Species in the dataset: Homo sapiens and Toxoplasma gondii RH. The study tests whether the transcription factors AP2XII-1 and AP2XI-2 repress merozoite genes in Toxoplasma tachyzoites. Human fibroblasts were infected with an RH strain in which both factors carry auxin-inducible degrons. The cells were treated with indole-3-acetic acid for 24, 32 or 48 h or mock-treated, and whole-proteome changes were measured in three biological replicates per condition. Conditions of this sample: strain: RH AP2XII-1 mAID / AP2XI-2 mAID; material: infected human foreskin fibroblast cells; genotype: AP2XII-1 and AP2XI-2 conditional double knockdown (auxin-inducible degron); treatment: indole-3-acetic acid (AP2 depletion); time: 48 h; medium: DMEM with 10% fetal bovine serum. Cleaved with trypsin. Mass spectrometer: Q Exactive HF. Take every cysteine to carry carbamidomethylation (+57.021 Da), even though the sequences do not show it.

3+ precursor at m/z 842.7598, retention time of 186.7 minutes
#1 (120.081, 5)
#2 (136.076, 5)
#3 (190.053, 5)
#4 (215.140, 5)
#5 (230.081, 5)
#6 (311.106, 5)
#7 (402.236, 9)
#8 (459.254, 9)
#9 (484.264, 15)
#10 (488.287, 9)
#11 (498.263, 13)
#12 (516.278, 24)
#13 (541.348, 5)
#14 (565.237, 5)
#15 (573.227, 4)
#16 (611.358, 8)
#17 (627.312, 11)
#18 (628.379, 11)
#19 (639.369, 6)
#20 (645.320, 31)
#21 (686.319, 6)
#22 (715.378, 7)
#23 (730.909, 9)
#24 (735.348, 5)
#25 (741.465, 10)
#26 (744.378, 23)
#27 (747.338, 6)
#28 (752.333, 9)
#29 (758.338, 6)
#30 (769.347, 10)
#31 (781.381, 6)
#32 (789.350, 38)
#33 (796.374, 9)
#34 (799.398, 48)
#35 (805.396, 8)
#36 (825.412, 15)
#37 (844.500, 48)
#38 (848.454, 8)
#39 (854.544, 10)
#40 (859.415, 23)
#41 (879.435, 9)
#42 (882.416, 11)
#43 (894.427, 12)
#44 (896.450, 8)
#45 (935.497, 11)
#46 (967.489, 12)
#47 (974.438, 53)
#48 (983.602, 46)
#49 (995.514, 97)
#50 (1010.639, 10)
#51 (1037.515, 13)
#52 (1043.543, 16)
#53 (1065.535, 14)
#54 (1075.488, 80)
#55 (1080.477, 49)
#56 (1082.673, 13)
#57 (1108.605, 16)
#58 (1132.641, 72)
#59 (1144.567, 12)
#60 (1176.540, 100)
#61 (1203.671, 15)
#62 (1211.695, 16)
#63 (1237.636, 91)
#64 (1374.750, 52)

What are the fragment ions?
402.24 = y4 | 459.25 = y5 | 516.28 = y6 | 645.32 = y7 | 744.38 = y8 | 859.42 = y9 | 974.44 = y10 | 1075.49 = y11 | 1176.54 = y12 | 639.37 = b5 | 799.40 = b6 | 896.45 = b7 | 995.51 = b8 | 498.26 = b8^2+ | 1108.61 = b9 | 1237.64 = b10 | 627.31 = y7-H2O | 781.38 = b6-H2O | 879.44 = b7-NH3 | 825.41 = b14-H2O^2+ | 215.14 = internal IT | 573.23 = internal FQHC | 120.08 = Imm-F

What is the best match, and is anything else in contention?
LLFQHCPVIEITTDDVEGGPTGK (99%)

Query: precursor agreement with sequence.
Theoretical m/z = 842.7563, thus error = +4.1 ppm.

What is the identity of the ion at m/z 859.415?
The ion at m/z 859.415 is y9, corresponding to the last 9 residues (DVEGGPTGK), charge 1+.